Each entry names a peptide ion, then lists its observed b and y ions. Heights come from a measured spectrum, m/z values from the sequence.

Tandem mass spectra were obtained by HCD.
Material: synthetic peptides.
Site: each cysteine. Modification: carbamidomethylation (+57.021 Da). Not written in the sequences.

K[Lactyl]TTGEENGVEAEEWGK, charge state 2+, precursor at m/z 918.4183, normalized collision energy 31
1) 719.336 (1.000) (y6)
2) 390.214 (0.941) (y3)
3) 204.134 (0.918) (y2)
4) 1534.666 (0.715) (y14)
5) 848.378 (0.674) (y7)
6) 1247.554 (0.627) (y11)
7) 147.113 (0.621) (y1)
8) 403.219 (0.580) (b3)
9) 1004.468 (0.543) (y9)
10) 648.299 (0.439) (y5)
11) 519.256 (0.408) (y4)
12) 302.171 (0.381) (b2)
13) 659.294 (0.327) (b12²⁺)
14) 1433.618 (0.306) (y13)
15) 1118.511 (0.271) (y10)
16) 589.283 (0.239) (b5)
17) 559.254 (0.177) (b10²⁺)
18) 988.458 (0.171) (b9)
19) 718.325 (0.164) (b6)
20) 947.447 (0.124) (y8)
21) 767.836 (0.122) (y14²⁺)
22) 1635.713 (0.115) (y15)
23) 845.366 (0.094) (b15²⁺)
24) 460.240 (0.080) (b4)
25) 1117.501 (0.075) (b10)
26) 889.390 (0.029) (b8)

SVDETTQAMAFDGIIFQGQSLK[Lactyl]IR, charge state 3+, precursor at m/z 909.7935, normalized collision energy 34
1) 873.515 (1.000) (y7)
2) 1148.642 (0.804) (y9)
3) 1001.574 (0.479) (y8)
4) 1261.726 (0.383) (y10)
5) 175.119 (0.283) (y1)
6) 688.435 (0.280) (y5)
7) 488.319 (0.240) (y3)
8) 288.203 (0.164) (y2)
9) 816.494 (0.156) (y6)
10) 601.403 (0.135) (y4)
11) 832.368 (0.111) (b8)
12) 187.108 (0.093) (b2)
13) 302.135 (0.072) (b3)
14) 1353.563 (0.060) (b13)
15) 1034.446 (0.059) (b10)
16) 1431.832 (0.055) (y12)
17) 532.225 (0.045) (b5)
18) 1546.859 (0.044) (y13)
19) 963.409 (0.043) (b9)
20) 431.177 (0.040) (b4)
21) 761.331 (0.028) (b7)
22) 1181.514 (0.026) (b11)
23) 1374.810 (0.024) (y11)
24) 1693.927 (0.020) (y14)
25) 1466.647 (0.019) (b14)
26) 1764.964 (0.015) (y15)
27) 633.273 (0.013) (b6)
28) 501.291 (0.009) (y8²⁺)

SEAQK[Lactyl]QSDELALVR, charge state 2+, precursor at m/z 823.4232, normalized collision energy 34
1) 1030.553 (1.000) (y9)
2) 902.494 (0.942) (y8)
3) 1230.669 (0.793) (y10)
4) 217.082 (0.546) (b2)
5) 175.119 (0.404) (y1)
6) 700.435 (0.295) (y6)
7) 815.462 (0.203) (y7)
8) 387.271 (0.196) (y3)
9) 458.309 (0.181) (y4)
10) 288.119 (0.180) (b3)
11) 571.393 (0.175) (y5)
12) 274.187 (0.160) (y2)
13) 416.178 (0.113) (b4)
14) 616.294 (0.112) (b5)
15) 1358.727 (0.104) (y11)
16) 1429.765 (0.084) (y12)
17) 615.838 (0.063) (y10²⁺)
18) 679.867 (0.025) (y11²⁺)

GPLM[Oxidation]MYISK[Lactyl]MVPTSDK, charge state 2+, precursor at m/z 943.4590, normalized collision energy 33
1) 547.272 (1.000) (y5)
2) 1064.529 (0.254) (y9)
3) 1177.613 (0.187) (y10)
4) 1340.677 (0.140) (y11)
5) 155.081 (0.138) (b2)
6) 349.172 (0.135) (y3)
7) 646.341 (0.135) (y6)
8) 415.201 (0.123) (b4)
9) 268.166 (0.122) (b3)
10) 777.381 (0.105) (y7)
11) 1471.717 (0.078) (y12)
12) 450.219 (0.064) (y4)
13) 147.113 (0.062) (y1)
14) 977.497 (0.051) (y8)
15) 262.140 (0.049) (y2)
16) 546.241 (0.045) (b5)
17) 709.305 (0.040) (b6)
18) 822.389 (0.039) (b7)
19) 1618.753 (0.026) (y13)
20) 1240.577 (0.020) (b10)
21) 1109.537 (0.019) (b9)
22) 909.421 (0.017) (b8)
23) 718.853 (0.010) (b12²⁺)

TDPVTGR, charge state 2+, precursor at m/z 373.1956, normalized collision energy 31
1) 529.309 (1.000) (y5)
2) 265.158 (0.990) (y5²⁺)
3) 333.188 (0.359) (y3)
4) 217.082 (0.245) (b2)
5) 432.257 (0.237) (y4)
6) 175.119 (0.179) (y1)
7) 232.140 (0.041) (y2)
8) 322.672 (0.028) (y6²⁺)
9) 644.336 (0.012) (y6)
10) 314.135 (0.009) (b3)
11) 514.251 (0.005) (b5)
12) 216.632 (0.003) (y4²⁺)
13) 413.203 (0.002) (b4)

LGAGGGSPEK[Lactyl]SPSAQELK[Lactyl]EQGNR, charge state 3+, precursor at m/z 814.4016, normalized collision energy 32
1) 803.401 (1.000) (y6)
2) 603.284 (0.730) (y5)
3) 474.242 (0.563) (y4)
4) 1045.527 (0.521) (y8)
5) 175.119 (0.514) (y1)
6) 346.183 (0.487) (y3)
7) 916.485 (0.461) (y7)
8) 1013.490 (0.321) (b11)
9) 926.458 (0.285) (b10)
10) 500.246 (0.204) (b7)
11) 1173.586 (0.203) (y9)
12) 714.857 (0.190) (y12²⁺)
13) 1428.708 (0.183) (y12)
14) 1244.623 (0.166) (y10)
15) 356.193 (0.133) (b5)
16) 402.204 (0.132) (y6²⁺)
17) 171.113 (0.104) (b2)
18) 971.479 (0.099) (y16²⁺)
19) 1268.612 (0.087) (b14)
20) 507.249 (0.075) (b11²⁺)
21) 289.162 (0.070) (y2)
22) 458.746 (0.062) (y7²⁺)
23) 726.342 (0.061) (b9)
24) 1197.575 (0.058) (b13)
25) 597.299 (0.049) (b8)
26) 599.291 (0.039) (b13²⁺)
27) 634.810 (0.037) (b14²⁺)
28) 1638.797 (0.034) (b17)
29) 1331.655 (0.033) (y11)
30) 299.171 (0.029) (b4)
31) 413.214 (0.029) (b6)
32) 1396.670 (0.027) (b15)
33) 758.374 (0.027) (y13²⁺)
34) 242.150 (0.025) (b3)
35) 1844.898 (0.020) (y15)
36) 763.360 (0.019) (b16²⁺)
37) 1164.557 (0.018) (y22²⁺)
38) 1525.713 (0.017) (b16)
39) 622.815 (0.014) (y10²⁺)
40) 984.481 (0.008) (b19²⁺)

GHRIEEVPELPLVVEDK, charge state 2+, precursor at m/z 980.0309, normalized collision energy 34
1) 1047.522 (1.000) (b9)
2) 1160.606 (0.906) (b10)
3) 821.426 (0.738) (b7)
4) 262.140 (0.602) (y2)
5) 580.807 (0.486) (b10²⁺)
6) 147.113 (0.481) (y1)
7) 722.358 (0.423) (b6)
8) 490.251 (0.409) (y4)
9) 629.333 (0.356) (b11²⁺)
10) 799.456 (0.251) (y7)
11) 524.265 (0.236) (b9²⁺)
12) 1370.743 (0.219) (b12)
13) 589.319 (0.207) (y5)
14) 391.182 (0.201) (y3)
15) 459.743 (0.175) (b8²⁺)
16) 593.315 (0.151) (b5)
17) 1469.811 (0.124) (b13)
18) 195.088 (0.094) (b2)
19) 351.189 (0.080) (b3)

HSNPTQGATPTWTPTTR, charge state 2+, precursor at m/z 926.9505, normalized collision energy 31
1) 225.098 (1.000) (b2)
2) 1514.760 (0.705) (y14)
3) 339.141 (0.700) (b3)
4) 175.119 (0.680) (y1)
5) 959.495 (0.509) (y8)
6) 1188.601 (0.503) (y11)
7) 474.267 (0.329) (y4)
8) 1316.659 (0.222) (y12)
9) 1060.542 (0.178) (y9)
10) 1628.803 (0.174) (y15)
11) 1417.707 (0.150) (y13)
12) 761.394 (0.124) (y6)
13) 1715.835 (0.122) (y16)
14) 894.406 (0.121) (b9)
15) 575.315 (0.111) (y5)
16) 665.300 (0.107) (b6)
17) 1131.579 (0.103) (y10)
18) 276.167 (0.096) (y2)
19) 537.242 (0.066) (b5)
20) 1278.586 (0.062) (b12)
21) 793.359 (0.053) (b8)
22) 814.905 (0.053) (y15²⁺)
23) 709.357 (0.039) (y13²⁺)
24) 480.251 (0.031) (y8²⁺)
25) 1379.634 (0.020) (b13)
26) 722.322 (0.015) (b7)
27) 436.194 (0.011) (b4)
28) 757.884 (0.008) (y14²⁺)

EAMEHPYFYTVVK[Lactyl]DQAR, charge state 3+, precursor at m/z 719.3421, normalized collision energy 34
1) 788.426 (1.000) (y6)
2) 689.358 (0.812) (y5)
3) 489.242 (0.447) (y4)
4) 887.495 (0.340) (y7)
5) 374.215 (0.278) (y3)
6) 988.542 (0.219) (y8)
7) 1005.413 (0.216) (b8)
8) 598.229 (0.176) (b5)
9) 175.119 (0.126) (y1)
10) 1168.477 (0.122) (b9)
11) 394.717 (0.118) (y6²⁺)
12) 1269.525 (0.083) (b10)
13) 345.182 (0.083) (y5²⁺)
14) 858.345 (0.069) (b7)
15) 246.156 (0.057) (y2)
16) 1151.605 (0.050) (y9)
17) 1368.593 (0.046) (b11)
18) 201.087 (0.044) (b2)
19) 1467.661 (0.037) (b12)
20) 1558.790 (0.022) (y12)
21) 695.282 (0.018) (b6)
22) 1298.674 (0.013) (y10)
23) 635.266 (0.011) (b10²⁺)
24) 461.170 (0.009) (b4)
25) 503.210 (0.007) (b8²⁺)
26) 444.251 (0.007) (y7²⁺)